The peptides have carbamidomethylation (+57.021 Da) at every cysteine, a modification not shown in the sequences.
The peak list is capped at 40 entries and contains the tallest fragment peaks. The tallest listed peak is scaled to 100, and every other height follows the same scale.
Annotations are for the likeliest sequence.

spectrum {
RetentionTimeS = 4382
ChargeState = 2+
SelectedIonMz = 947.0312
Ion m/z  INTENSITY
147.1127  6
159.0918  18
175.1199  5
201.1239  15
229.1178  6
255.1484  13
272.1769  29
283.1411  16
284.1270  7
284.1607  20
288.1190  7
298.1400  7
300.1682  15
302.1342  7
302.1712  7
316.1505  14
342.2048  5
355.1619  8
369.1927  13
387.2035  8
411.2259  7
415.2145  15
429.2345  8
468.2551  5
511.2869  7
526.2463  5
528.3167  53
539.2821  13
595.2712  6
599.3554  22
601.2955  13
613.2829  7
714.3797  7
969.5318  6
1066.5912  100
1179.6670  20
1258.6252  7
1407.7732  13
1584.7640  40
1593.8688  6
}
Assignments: y1 (147.11) | y5 (528.32) | y6 (599.36) | y10 (969.53) | y11 (1066.59) | y12 (1179.67) | y14 (1407.77) | y16 (1593.87) | b2 (300.17) | b3 (387.20) | b5 (601.30) | b6 (714.38) | y5-NH3 (511.29) | b3-H2O (369.19) | b4-H2O (468.26) | a2 (272.18) | internal LS (201.12) | internal DI (229.12) | internal APN (283.14) | internal SVD (302.13) | internal PGEA (355.16) | internal LSVD (415.21) | internal PGEAIA (539.28) | Imm-W (159.09)
Potential peptides:
- WLSVDILPGEAIAPNAVK	99%
Chemical formula: C88H141N21O25; Calculated monoisotopic mass: 1892.0407 Da; Precursor error: +3.7 ppm; Bonds covered: 10 of 17; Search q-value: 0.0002; Source protein: Mitochondrial protein import protein MAS5 (SMACR_00364, A0A8S8ZR98); Neutral mass: 1892.048 Da; Order not fixed by the main ion series: W1-L2, G9-I12, P14-V17

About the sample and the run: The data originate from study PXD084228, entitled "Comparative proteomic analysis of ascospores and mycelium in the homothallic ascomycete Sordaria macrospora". Sample from Sordaria macrospora. Sample conditions: genotype: wild type; medium: SWG medium. Digestion enzyme: trypsin. Acquisition: HCD on Q Exactive HF.